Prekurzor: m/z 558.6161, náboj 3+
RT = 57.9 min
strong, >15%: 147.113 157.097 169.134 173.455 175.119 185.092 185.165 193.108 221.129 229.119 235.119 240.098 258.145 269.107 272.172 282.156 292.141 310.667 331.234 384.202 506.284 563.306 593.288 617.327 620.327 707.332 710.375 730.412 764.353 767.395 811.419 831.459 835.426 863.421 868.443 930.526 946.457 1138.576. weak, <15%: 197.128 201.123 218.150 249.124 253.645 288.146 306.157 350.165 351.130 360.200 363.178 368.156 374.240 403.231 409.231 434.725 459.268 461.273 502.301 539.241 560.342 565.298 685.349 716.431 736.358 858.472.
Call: APH(cam)MVGGGVTFGPHPR
Confidence in the match: about even, 40%
Close rivals: APHM(cam)VGGGVTFGPHPR - less likely, 15%; APHMVGGGVTFGPH(cam)PR - less likely, 10%
The doubt is over which residue is modified.
Annotation, assuming the first: 175.12 y1 | 253.65 y4++ | 258.15 GVT internal | 272.17 y2 | 282.16 y5++ | 292.14 GPH internal | 363.18 b3 | 409.23 y3 | 506.28 y4 | 563.31 y5 | 593.29 b5 | 707.33 b7 | 710.38 y6 | 736.36 a8 | 764.35 b8 | 811.42 y7 | 835.43 a9 | 863.42 b9 | 946.46 b10-H2O

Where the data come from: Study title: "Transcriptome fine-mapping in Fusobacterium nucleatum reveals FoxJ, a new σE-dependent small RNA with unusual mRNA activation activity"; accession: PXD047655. The sample material stems from Fusobacterium nucleatum subsp. nucleatum ATCC 23726. Conditions of this sample: strain: ATCC 23726; material: cells; genome: NZ_CP028109.1. The sample was digested using trypsin. Acquisition details: instrument Orbitrap Fusion, fragmentation HCD.